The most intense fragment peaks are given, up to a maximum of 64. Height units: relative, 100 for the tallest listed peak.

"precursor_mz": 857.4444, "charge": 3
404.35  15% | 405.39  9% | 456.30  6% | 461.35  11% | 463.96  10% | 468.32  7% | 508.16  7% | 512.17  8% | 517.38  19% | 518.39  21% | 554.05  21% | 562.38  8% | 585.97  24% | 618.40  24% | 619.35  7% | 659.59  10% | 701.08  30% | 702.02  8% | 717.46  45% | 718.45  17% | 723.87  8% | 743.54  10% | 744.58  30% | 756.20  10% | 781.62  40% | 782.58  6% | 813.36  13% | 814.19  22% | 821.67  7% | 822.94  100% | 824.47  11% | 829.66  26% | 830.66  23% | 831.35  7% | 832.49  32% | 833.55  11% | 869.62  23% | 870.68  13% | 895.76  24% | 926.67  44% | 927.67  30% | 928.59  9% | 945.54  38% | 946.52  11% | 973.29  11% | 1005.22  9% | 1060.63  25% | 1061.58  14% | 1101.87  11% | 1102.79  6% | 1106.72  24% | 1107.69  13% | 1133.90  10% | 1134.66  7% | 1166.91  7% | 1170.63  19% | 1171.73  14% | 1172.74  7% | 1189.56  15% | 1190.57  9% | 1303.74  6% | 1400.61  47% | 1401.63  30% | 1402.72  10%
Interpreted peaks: 618.40: y_5; 717.46: y_6 +V; 832.49: y_7 +D; 945.54: y_8 +I; 1060.63: y_9 +D; 1189.56: y_10 +E; 1303.74: y_11 +N; 1400.61: y_12 +P; 701.08: y_12++; 822.94: y_14++ +PM(+15.99); 1005.22: y_18++; 461.35: b_1 +(+304.21)-R; 562.38: b_2 +T; 659.59: b_3 +P; 869.62: b_5 +PL; 926.67: b_6 +G; 463.96: b_6++; 1170.63: b_8 +PM(+15.99); 585.97: b_8++; 756.20: b_11++ +PNE; 813.36: b_12++ +D; 619.35: y_5 M+1; 718.45: y_6 M+1; 833.55: y_7 M+1; 870.68: b_5 M+1; 946.52: y_8 M+1; 1061.58: y_9 M+1; 1171.73: b_8 M+1; 1190.57: y_10 M+1; 1401.63: y_12 M+1
Assignment: (+304.21)-RTPPLGPM(+15.99)PNEDIDVSNLER
Probability correct: 99%
Other candidates: none close
PTMs: an iTRAQ 8-plex tag on the N-terminus and oxidation on M8
Chemical formula: C102[13C]7H180N31[15N]O37S
Calculated monoisotopic mass: 2569.3113 Da
Precursor mass error: +0.0 ppm
Intensity explained: 58%
Bond coverage: 13 of 19
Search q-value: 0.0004
Source protein: Large ribosomal subunit protein mL38 (Mrpl38, Q5PQN9)
Measured neutral mass: 2569.311 Da
Order taken from the database: P4-L5, P7-M8, S16-R20

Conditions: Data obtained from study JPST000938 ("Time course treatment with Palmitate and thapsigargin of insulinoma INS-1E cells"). The sample was prepared from Rattus rattus. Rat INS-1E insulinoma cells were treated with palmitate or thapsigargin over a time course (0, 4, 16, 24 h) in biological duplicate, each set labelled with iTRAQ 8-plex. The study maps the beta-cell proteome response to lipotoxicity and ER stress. Proteins were digested with trypsin. How were the spectra acquired? On LTQ Orbitrap Velos, using CID. Low-resolution MS/MS; allow 0.5 m/z on fragment masses.